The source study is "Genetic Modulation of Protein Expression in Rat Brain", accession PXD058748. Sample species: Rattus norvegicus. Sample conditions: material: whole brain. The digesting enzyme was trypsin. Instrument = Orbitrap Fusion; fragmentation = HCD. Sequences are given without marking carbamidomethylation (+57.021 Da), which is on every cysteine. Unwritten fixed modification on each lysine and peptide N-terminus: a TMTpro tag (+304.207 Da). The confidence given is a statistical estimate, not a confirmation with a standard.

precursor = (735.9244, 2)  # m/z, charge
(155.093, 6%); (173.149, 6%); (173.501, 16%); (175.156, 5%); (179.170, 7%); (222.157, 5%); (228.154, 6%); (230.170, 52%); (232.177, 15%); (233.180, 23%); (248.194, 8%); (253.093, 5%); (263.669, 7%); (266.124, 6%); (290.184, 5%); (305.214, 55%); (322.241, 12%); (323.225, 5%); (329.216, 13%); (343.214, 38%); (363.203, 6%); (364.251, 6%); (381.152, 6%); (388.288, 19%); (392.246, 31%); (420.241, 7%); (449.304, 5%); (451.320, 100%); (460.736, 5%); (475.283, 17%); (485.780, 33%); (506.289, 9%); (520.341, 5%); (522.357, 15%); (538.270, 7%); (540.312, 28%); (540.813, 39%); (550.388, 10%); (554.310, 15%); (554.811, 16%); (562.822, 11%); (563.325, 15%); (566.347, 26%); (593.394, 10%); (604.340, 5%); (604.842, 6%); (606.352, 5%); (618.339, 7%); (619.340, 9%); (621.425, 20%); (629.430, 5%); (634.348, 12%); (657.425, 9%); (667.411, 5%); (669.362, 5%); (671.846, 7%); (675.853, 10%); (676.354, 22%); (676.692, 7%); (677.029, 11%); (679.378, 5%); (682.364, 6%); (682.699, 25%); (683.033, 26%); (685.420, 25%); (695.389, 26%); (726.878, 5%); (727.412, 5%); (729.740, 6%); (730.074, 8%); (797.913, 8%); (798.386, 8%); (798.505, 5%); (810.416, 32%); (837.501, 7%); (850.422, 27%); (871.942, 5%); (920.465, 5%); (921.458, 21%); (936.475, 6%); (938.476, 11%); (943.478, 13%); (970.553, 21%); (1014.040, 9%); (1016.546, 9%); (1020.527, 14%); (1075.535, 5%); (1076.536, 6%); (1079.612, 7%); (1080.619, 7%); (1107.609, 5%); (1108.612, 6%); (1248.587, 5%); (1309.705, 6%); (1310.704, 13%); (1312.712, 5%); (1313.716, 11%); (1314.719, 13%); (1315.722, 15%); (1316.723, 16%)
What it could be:
* SNQTDAVK (prob. 0.98)
Mods: only the fixed ones | Molecular formula: C50[13C]14H109N13[15N]4O21 | Precursor mass error: +0.5 ppm | Matched intensity: 24% | Backbone bonds with an ion: 6 of 7 | Protein: Gamma-tubulin complex component (Tubgcp4, A6HPM6) | Location: 507-514 | Organism: Rattus norvegicus | Precursor neutral mass: 1469.834 Da
Fragment matches: 305.214 cleaved tag | 364.251 a1 | 392.246 b1 | 451.320 y1 | 506.289 b2 | 550.388 y2 | 606.352 a3 | 621.425 y3 | 634.348 b3 | 727.412 p-NH3^2+ | 837.501 y5 | 850.422 b5 | 921.458 b6 | 1020.527 b7